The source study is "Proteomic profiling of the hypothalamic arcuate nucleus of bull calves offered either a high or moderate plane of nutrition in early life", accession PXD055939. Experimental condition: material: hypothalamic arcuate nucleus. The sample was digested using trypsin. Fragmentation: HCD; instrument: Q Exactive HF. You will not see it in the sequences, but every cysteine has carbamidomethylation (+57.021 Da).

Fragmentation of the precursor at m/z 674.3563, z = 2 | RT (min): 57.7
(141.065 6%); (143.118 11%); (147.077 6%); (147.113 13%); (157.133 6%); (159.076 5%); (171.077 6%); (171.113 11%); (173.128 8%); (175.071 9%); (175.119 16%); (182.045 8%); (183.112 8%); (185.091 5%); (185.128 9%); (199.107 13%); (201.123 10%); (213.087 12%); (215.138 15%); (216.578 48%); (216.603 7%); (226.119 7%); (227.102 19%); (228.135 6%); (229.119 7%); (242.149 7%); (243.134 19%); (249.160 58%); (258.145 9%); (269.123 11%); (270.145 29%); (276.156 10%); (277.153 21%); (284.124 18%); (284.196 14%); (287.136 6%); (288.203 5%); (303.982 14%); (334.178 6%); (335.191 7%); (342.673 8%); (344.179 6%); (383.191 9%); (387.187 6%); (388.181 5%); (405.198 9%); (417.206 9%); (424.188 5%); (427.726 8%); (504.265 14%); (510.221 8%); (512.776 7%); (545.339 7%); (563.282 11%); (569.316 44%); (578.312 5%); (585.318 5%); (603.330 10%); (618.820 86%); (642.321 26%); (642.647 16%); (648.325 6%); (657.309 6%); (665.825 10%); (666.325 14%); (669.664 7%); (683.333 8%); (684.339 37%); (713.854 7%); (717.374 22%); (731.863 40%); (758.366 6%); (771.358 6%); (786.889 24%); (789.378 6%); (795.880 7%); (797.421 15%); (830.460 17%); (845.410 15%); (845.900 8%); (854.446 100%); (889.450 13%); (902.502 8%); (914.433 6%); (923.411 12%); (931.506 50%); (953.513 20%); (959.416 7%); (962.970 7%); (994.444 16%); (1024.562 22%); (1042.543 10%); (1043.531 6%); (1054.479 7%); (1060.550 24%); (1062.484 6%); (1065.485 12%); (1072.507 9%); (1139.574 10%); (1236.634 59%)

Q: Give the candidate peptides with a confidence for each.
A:
1. SSLETLNVVEEK, very strong, 99%

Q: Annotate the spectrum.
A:
147.113 y1
276.156 y2
405.198 y3
504.265 y4
603.330 y5
717.374 y6
830.460 y7
931.506 y8
1060.550 y9
175.071 b2
258.145 y2-H2O
387.187 y3-H2O
585.318 y5-H2O
1042.543 y9-H2O
1043.531 y9-NH3
578.312 y10-H2O++
270.145 b3-H2O
147.077 a2

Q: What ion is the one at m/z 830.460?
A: m/z 830.460: y7, the last 7 residues (LNVVEEK), charge 1+.

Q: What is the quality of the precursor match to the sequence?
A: Error in ppm: +3.8 (calculated m/z 674.3537).

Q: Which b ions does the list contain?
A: b2.

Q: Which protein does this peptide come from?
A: Protein 4.1 (EPB41L2, A0A3Q1LWK1), residues 722 to 733.